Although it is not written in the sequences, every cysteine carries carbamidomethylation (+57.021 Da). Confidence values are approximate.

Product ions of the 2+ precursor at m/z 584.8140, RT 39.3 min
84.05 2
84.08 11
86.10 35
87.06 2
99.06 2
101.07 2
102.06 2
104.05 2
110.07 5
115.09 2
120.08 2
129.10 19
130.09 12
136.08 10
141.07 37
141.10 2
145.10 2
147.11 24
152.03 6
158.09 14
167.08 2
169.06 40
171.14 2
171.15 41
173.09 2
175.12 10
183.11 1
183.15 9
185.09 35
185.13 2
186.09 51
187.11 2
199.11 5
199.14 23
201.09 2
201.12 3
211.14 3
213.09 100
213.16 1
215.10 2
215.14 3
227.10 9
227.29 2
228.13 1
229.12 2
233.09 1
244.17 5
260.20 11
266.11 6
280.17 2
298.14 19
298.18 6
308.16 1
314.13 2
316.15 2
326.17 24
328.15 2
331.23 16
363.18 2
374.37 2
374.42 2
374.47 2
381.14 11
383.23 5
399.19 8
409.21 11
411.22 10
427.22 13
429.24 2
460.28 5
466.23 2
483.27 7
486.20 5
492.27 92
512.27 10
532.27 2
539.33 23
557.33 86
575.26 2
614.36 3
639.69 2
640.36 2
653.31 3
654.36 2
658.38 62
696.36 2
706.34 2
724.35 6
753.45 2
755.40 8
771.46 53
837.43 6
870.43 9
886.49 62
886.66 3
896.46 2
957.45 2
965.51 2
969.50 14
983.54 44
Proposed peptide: ANPDITPEALK
Conf.: firm
Other contenders: none close
Modified residues: none; Molecular formula: C51H85N13O18; Precursor mass error: -0.1 ppm; Source protein: Uncharacterized protein (MXAN_6698, Q1CXQ8); Precursor neutral mass: 1167.613 Da
Fragment assignments:
  84.05 imm E-H2O
  84.08 imm K-NH3
  86.10 imm L/I
  87.06 imm N
  102.06 imm E
  129.10 y1-H2O
  130.09 y1-NH3
  147.11 y1
  158.09 a2
  169.06 b2-NH3
  173.09 int(EA-CO)
  185.09 int(PD-CO)
  185.13 int(AL)
  186.09 b2
  199.11 int(TP)
  201.09 int(EA)
  201.12 int(DI-CO)
  213.09 int(PD)
  215.14 int(IT)
  227.10 int(PE)
  229.12 int(DI)
  260.20 y2
  266.11 b3-NH3
  298.14 int(PEA)
  326.17 int(PDI)
  328.15 int(TPE)
  331.23 y3
  381.14 b4-NH3
  399.19 int(TPEA)
  411.22 int(PEAL)
  427.22 int(PDIT)
  460.28 y4
  483.27 y9-H2O(2+)
  492.27 y9(2+)
  557.33 y5
  640.36 y6-H2O
  653.31 int(PDITPE)
  658.38 y6
  753.45 y7-H2O
  771.46 y7
  886.49 y8
  983.54 y9

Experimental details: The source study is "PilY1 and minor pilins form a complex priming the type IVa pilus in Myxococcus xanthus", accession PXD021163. The sample was prepared from Myxococcus xanthus DK 1622. Conditions of this sample: strain: DK1622 derivative. Digestion of the proteins employed trypsin. MS instrument: Q Exactive.